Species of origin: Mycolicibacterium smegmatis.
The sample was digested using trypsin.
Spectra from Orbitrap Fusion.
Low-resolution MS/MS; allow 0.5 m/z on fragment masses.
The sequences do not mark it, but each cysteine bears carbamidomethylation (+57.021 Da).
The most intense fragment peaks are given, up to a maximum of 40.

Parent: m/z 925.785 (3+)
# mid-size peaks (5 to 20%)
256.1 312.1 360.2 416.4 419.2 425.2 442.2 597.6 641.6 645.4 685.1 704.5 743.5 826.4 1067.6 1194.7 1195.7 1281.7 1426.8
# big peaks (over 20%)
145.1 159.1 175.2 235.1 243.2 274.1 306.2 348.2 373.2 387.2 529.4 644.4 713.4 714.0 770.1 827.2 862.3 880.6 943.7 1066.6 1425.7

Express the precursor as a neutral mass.
Mass (neutral) 2774.333 Da, computed as (m/z − 1.00728) × 3.

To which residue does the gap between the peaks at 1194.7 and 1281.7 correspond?
Here the gap is 87.0, a match for serine (S) with its residue mass of 87.0.

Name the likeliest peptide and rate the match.
* SGELMDWAYALIGSSGAGEHVDLAAVR [95%]

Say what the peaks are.
b3: 274.1
y16++: 770.1
y18++: 862.3
y5: 529.4
b4: 387.2
y15++: 713.4
y6: 644.4
y10: 1066.6
y19++: 943.7
b2: 145.1
y8: 880.6
y1: 175.2
y15: 1425.7
imm. W: 159.1
y12: 1194.7
y13: 1281.7
y4: 416.4
y10 13C: 1067.6
y12 13C: 1195.7
y15 13C: 1426.8
y17++: 826.4
y7: 743.5
b3-H2O or y2-H2O: 256.1
y13++: 641.6
y14++: 685.1
b13++ or y15-H2O++: 704.5